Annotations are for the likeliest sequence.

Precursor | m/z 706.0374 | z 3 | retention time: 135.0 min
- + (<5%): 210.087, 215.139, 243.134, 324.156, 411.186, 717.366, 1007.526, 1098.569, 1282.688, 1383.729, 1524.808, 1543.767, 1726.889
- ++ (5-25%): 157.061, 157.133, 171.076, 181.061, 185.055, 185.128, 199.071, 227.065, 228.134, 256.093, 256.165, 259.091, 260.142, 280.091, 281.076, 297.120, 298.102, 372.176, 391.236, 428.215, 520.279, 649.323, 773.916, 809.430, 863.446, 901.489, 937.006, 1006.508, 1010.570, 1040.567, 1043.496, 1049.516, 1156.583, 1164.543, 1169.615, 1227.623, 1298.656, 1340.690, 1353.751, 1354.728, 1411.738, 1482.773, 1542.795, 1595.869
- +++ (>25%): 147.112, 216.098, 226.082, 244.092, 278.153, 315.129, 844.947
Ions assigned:
147.112 y1
157.133 AL-CO internal
185.128 AL internal
215.139 TL internal
216.098 a2
226.082 b2-H2O
227.065 b2-NH3
243.134 LE internal
244.092 b2
256.165 ALA internal
259.091 EE internal
260.142 y2-H2O
278.153 y2
297.120 b3-H2O
298.102 b3-NH3
315.129 b3
372.176 LEE internal
391.236 y3
411.186 b4-NH3
428.215 b4
520.279 y4
649.323 y5
717.366 y12^2+
773.916 y13^2+
809.430 y14^2+
844.947 y15^2+
863.446 y7
901.489 y16^2+
937.006 y17^2+
1049.516 y9
1164.543 y10
Best match: NEALAALLRDGETLEELMK, probability 0.99
PTMs: none
Precursor mass error: +1.0 ppm
Intensity explained: 68%
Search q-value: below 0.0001
From protein: Plastin-3 (PLS3, P13797)
Residues: 248-266
Taxon: Homo sapiens
Measured neutral mass: 2115.090 Da
Residues whose order the peaks leave open: N1-E2, L8-R9, G11-E12, T13-L14

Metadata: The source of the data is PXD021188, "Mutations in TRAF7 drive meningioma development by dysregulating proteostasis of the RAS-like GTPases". The sample was prepared from Homo sapiens. Sample conditions: material: primary meningeal cells; extract: tryptic digest, total proteome. The enzyme used for digestion was trypsin. Acquisition was done on Q Exactive HF.